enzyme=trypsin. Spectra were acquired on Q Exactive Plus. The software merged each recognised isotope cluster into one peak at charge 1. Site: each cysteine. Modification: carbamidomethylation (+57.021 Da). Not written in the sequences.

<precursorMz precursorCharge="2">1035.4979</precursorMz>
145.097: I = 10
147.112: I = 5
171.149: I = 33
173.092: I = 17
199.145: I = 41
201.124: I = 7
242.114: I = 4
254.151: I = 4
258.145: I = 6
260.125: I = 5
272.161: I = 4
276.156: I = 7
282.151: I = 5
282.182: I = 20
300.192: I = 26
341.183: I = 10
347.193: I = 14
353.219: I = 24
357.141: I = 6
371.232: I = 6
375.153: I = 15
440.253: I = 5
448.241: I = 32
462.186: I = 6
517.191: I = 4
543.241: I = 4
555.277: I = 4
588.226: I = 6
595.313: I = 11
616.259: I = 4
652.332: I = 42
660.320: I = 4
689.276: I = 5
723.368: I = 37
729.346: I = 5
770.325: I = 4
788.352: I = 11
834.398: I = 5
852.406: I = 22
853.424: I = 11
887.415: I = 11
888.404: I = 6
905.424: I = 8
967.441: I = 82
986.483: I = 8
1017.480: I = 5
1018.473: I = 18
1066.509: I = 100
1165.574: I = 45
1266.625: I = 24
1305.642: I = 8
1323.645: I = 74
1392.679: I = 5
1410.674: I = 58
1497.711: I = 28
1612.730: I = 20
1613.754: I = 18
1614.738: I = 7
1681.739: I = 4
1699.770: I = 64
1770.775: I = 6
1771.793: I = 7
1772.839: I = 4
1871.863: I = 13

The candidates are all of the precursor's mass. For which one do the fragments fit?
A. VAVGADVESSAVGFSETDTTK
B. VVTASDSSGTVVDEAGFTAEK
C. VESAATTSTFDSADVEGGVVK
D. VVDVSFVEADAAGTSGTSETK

B, sequence VVTASDSSGTVVDEAGFTAEK. Matched b and y ions stand at 2 for A, 23 for B, 4 for C and 3 for D.

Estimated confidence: near certain
Identified fragments: 147.112 y1 | 276.156 y2 | 347.193 y3 | 448.241 y4 | 595.313 y5 | 652.332 y6 | 723.368 y7 | 852.406 y8 | 967.441 y9 | 1066.509 y10 | 1165.574 y11 | 1266.625 y12 | 1323.645 y13 | 1410.674 y14 | 1497.711 y15 | 1612.730 y16 | 1699.770 y17 | 1871.863 y19 | 199.145 b2 | 300.192 b3 | 371.232 b4 | 660.320 b7 | 905.424 b10 | 258.145 y2-H2O | 834.398 y8-H2O | 1305.642 y13-H2O | 1392.679 y14-H2O | 282.182 b3-H2O | 353.219 b4-H2O | 440.253 b5-H2O | 555.277 b6-H2O | 729.346 b8-H2O | 887.415 b10-H2O | 986.483 b11-H2O | 171.149 a2 | 145.097 internal-TA-CO | 173.092 internal-TA | 201.124 internal-VT | 242.114 internal-TAS-H2O | 254.151 internal-VTA-H2O | 260.125 internal-TAS | 272.161 internal-VTA | 375.153 internal-TASD